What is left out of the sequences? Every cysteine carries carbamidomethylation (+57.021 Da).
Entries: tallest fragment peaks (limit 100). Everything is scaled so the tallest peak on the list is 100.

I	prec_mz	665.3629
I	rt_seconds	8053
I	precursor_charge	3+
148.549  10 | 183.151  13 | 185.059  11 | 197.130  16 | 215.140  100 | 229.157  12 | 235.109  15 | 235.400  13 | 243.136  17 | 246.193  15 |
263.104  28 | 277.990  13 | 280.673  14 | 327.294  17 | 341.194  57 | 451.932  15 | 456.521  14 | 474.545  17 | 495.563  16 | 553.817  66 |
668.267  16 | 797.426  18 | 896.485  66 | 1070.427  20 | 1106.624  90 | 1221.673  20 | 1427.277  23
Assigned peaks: 341.194 [y3 +HGK], 797.426 [y7], 896.485 [y8 +V], 1106.624 [y10 +PL], 553.817 [y10^2], 243.136 [b2 +EL], 215.140 [a2], 235.109 [int FD-CO], 263.104 [int FD]
Best hit: ELFDVVANPLVDDLIHGK (good)
Precursor mass error: +7.4 ppm; Intensity explained: 62%; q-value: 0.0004; Protein's organism: Mus musculus

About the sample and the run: Species sampled: Mus musculus. The sample: strain: EL4; tumor type: T cell lymphoma; extract: membrane-enriched fraction. Digested with trypsin. Spectra were recorded on Q Exactive using HCD fragmentation.